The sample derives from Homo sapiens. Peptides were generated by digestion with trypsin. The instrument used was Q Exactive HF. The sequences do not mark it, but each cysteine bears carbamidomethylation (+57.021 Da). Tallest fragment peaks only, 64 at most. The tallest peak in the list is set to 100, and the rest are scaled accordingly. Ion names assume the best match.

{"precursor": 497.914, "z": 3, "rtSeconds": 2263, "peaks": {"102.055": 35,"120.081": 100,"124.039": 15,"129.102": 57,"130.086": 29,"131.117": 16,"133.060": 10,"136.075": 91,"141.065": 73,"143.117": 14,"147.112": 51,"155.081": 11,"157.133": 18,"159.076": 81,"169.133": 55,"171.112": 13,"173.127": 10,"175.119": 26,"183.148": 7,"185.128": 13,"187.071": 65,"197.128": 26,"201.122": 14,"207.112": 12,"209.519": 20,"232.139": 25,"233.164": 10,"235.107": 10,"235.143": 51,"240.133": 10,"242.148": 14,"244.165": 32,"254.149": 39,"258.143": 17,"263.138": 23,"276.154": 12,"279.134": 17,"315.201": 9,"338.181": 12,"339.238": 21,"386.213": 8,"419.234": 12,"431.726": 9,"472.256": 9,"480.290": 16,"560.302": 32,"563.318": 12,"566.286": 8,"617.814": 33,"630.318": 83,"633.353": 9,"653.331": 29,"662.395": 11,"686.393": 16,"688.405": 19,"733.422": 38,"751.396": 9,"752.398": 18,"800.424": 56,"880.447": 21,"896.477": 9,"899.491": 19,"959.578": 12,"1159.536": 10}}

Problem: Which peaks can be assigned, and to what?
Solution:
- E immonium, 102.055
- F immonium, 120.081
- y_1-H2O, 129.102
- y_1-NH3, 130.086
- y_1, 147.112
- a_2, 159.076
- b_2, 187.071
- y_2-H2O, 258.143
- y_2, 276.154
- y_8++, 480.290
- y_9++, 560.302
- y_10++, 617.814
- y_5, 633.353
- y_11++, 653.331

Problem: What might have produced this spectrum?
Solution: GEADCGLRPLFEK - firm

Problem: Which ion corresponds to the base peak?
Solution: That's F immonium at m/z 120.081, in other words the immonium ion of phenylalanine.

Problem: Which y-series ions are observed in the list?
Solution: y1, y2, y5, y8, y9, y10 and y11.

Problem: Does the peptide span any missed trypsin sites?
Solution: Zero missed sites.

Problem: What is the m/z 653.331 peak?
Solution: The peak at m/z 653.331 is y_11++: the last 11 residues (ADCGLRPLFEK), charge 2+.